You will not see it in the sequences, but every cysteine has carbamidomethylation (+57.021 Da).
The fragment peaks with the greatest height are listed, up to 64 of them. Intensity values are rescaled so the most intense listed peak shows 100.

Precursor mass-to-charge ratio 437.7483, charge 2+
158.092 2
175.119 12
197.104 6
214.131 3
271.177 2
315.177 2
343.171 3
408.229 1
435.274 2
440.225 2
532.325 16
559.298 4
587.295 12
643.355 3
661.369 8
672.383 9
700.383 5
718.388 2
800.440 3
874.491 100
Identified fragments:
m/z 175.119: y1
m/z 435.274: y3
m/z 532.325: y4
m/z 661.369: y5
m/z 214.131: b2
m/z 343.171: b3
m/z 440.225: b4
m/z 587.295: b5
m/z 700.383: b6
m/z 158.092: y1-NH3
m/z 271.177: y2-NH3
m/z 643.355: y5-H2O
m/z 800.440: y6-NH3
m/z 197.104: b2-NH3
m/z 315.177: a3
m/z 559.298: a5
m/z 672.383: a6
m/z 874.491: precursor
Candidates:
  GREPFIR - almost certain, 99%
Calculated mass: 873.4821 Da
Error: -0.0 ppm
Explained intensity: 99%
Bond coverage: 5 of 6

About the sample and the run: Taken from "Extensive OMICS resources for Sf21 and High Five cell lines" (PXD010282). The study covers Spodoptera frugiperda and Trichoplusia ni. Recorded for this sample: strain: High Five; material: cells; extract: tryptic peptides, high pH reversed-phase prefractionated; method: MaxQuant Andromeda peak list, HCD FTMS. Digestion: trypsin. The peak lists were processed by MaxQuant, which moves fragments of known charge to their 1+ m/z.